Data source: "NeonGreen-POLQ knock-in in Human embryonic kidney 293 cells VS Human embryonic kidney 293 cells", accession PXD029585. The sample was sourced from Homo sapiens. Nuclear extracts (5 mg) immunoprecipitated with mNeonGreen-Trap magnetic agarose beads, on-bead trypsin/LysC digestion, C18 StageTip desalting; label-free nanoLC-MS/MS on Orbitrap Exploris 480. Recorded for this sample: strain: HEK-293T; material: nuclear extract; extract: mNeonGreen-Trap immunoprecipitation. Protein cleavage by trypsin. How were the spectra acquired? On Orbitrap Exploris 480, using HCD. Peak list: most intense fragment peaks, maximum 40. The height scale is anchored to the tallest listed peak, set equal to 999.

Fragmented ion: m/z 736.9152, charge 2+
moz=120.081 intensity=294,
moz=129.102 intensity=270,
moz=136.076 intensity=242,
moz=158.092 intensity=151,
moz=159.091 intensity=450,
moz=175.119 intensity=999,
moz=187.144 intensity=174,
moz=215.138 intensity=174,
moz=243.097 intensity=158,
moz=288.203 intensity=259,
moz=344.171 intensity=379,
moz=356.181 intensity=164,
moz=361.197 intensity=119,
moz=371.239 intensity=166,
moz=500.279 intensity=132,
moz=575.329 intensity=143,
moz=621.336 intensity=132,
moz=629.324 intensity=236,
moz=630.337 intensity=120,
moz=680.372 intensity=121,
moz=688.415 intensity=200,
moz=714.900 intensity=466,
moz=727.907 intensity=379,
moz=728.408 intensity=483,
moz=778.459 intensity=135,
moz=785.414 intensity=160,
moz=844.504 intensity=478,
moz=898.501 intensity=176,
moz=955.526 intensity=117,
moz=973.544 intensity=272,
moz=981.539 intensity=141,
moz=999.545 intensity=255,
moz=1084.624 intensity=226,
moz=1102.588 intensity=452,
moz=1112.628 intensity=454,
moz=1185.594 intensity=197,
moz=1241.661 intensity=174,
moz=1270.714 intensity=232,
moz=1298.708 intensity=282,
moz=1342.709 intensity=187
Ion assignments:
y1 +R 175.12
y2 +W 361.20
y4 +TL 575.33
y5 +L 688.42
y7 +GV 844.50
y8 +E 973.54
y9 +E 1102.59
y11²⁺ +TR 680.37
b2 +IT 215.14
b3 +R 371.24
b4 +E 500.28
b5 +E 629.32
b7 +GV 785.41
b8 +L 898.50
b9 +T 999.55
b10 +L 1112.63
b11 +W 1298.71
y1-NH3 158.09
y2-NH3 344.17
y8-H2O 955.53
y10-NH3 1241.66
y10-NH3²⁺ 621.34
y11-NH3 1342.71
b9-H2O 981.54
a2 187.14
a11 1270.71
prec-H2O²⁺ 727.91
imm W 159.09
prec-H2O²⁺ M+1 728.41
First choice: ITREEGVLTLWR
Estimated confidence: 99%
Other possibilities: none in contention
Mods: none; Molecular formula: C66H109N19O19; Theoretical neutral mass: 1471.8147 Da; Backbone bonds with an ion: 10 of 11; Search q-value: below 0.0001; Source protein: Mitochondrial 2-oxoglutarate/malate carrier protein (SLC25A11, Q02978); Organism: Homo sapiens; Residues whose order the peaks leave open: G6-V7